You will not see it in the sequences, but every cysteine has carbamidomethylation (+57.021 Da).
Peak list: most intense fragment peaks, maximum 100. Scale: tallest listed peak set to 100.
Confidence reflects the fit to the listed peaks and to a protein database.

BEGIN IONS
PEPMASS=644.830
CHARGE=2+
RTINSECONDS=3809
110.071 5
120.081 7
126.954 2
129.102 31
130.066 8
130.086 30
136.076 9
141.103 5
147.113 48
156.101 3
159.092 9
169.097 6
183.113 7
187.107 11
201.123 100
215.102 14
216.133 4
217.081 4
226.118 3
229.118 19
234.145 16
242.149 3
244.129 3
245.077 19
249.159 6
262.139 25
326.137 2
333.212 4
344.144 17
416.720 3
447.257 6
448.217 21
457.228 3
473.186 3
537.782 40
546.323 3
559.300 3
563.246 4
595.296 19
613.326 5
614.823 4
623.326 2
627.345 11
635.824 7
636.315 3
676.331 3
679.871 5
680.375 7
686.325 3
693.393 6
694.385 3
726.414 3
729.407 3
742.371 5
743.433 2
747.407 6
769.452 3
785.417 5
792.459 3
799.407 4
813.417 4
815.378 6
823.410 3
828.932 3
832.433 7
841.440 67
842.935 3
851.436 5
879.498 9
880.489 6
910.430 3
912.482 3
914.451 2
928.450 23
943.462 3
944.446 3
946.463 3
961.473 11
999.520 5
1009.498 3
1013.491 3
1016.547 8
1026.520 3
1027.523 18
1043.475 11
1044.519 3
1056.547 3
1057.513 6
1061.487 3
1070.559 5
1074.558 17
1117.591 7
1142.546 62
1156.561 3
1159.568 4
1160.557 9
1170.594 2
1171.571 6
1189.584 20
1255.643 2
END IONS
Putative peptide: VDLERLDWDK - 99%
PTMs: none
Molecular formula: C57H89N15O19
Theoretical neutral mass: 1287.6459 Da
Matched intensity: 64%
Neutral mass: 1287.645 Da
Residues whose order the peaks leave open: none
Interpreted peaks:
* 201.123 = DL-CO internal
* 841.440 = b7
* 1142.546 = b9
* 147.113 = y1
* 537.782 = y8++
* 129.102 = y1-H2O
* 130.086 = y1-NH3
* 262.139 = y2
* 448.217 = y3
* 1189.584 = y9
* 229.118 = DL internal
* 595.296 = y9++
* 1027.523 = b8
* 1074.558 = y8
* 215.102 = b2
* 187.107 = a2
* 961.473 = y7
* 159.092 = immonium W
* 635.824 = p-H2O++
* 832.433 = y6
* 1171.571 = y9-H2O
* 613.326 = b5
* 999.520 = a8
* 563.246 = y4
* 726.414 = b6
* 636.315 = p-NH3++
* 943.462 = y7-H2O
* 676.331 = y5
* 1056.547 = y8-H2O
* 244.129 = y2-H2O
* 944.446 = y7-NH3
* 457.228 = b4
* 416.720 = y6++

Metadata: The study's record names Homo sapiens and Mus musculus. Sample conditions: strain: C57BL/6; material: cerebellum; genotype: Sacs knockout; extract: whole tissue lysate (8 M urea); method: Orbitrap Exploris 480. Proteins were subjected to digestion with trypsin. Peptide fragmentation: HCD.